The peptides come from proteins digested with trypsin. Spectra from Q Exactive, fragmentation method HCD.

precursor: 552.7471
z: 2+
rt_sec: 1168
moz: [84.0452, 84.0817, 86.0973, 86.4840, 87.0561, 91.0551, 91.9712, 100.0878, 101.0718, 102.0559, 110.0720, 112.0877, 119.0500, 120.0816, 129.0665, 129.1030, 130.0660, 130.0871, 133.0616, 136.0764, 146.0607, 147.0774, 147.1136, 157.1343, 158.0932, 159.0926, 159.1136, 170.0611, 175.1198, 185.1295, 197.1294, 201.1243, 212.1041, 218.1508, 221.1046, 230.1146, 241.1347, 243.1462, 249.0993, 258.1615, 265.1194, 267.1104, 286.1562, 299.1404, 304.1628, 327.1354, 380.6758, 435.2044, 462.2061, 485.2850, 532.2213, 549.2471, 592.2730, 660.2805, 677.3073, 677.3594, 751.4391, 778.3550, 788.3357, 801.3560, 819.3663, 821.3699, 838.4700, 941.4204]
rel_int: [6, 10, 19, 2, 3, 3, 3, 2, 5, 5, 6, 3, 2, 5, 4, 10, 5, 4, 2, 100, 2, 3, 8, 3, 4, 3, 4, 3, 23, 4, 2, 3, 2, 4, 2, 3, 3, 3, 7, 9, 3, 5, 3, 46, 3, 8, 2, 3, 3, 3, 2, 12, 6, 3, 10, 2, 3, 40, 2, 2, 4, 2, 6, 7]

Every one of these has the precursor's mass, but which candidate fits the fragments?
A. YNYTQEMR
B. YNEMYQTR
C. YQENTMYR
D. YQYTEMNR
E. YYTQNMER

Chosen: E (YYTQNMER).

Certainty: 0.99
Peak labels: [(136.0764, "imm. Y"), (299.1404, "a2"), (778.3550, "y6"), (175.1198, "y1"), (549.2471, "y4"), (677.3073, "y5"), (327.1354, "b2"), (941.4204, "y7"), (84.0452, "imm. E-H2O"), (102.0559, "imm. E"), (101.0718, "imm. Q"), (158.0932, "y1-NH3"), (87.0561, "imm. N"), (462.2061, "y7-H2O²⁺"), (286.1562, "y2-H2O"), (435.2044, "y3"), (304.1628, "y2"), (230.1146, "internal TQ"), (660.2805, "y5-NH3"), (265.1194, "internal YT"), (112.0877, "imm. R-NH3"), (380.6758, "y6-H2O²⁺"), (212.1041, "internal TQ-H2O"), (532.2213, "y4-NH3")]